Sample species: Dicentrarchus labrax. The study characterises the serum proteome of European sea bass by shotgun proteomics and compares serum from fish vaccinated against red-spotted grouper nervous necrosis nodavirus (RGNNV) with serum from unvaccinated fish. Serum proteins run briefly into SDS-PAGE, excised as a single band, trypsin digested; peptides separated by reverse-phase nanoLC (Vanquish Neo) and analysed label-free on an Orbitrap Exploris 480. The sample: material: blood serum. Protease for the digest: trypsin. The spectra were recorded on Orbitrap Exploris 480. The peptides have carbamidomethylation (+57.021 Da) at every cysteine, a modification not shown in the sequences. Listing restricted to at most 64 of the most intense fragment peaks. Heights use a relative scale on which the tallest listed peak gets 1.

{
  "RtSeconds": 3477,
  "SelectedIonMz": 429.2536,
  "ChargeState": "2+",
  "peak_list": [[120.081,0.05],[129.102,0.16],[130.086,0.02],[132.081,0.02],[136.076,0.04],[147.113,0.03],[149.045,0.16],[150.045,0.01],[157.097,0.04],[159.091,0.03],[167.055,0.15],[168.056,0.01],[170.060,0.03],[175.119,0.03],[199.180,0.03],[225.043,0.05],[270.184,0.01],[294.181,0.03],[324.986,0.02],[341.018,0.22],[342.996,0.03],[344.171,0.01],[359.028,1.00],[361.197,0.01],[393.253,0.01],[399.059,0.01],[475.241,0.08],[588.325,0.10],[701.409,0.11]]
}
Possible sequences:
  GVLLNWR, 0.99
Modifications: none
Formula: C40H64N12O9
Calculated monoisotopic mass: 856.4919 Da
Mass error: +0.8 ppm
Bond coverage: 5 of 6
Order not shown by the fragments: G1-V2
Fragment ions: a2 129.102, b2 157.097, immonium W 159.091, y1 175.119, b3 270.184, y2-NH3 344.171, y2 361.197, y3 475.241, y4 588.325, y5 701.409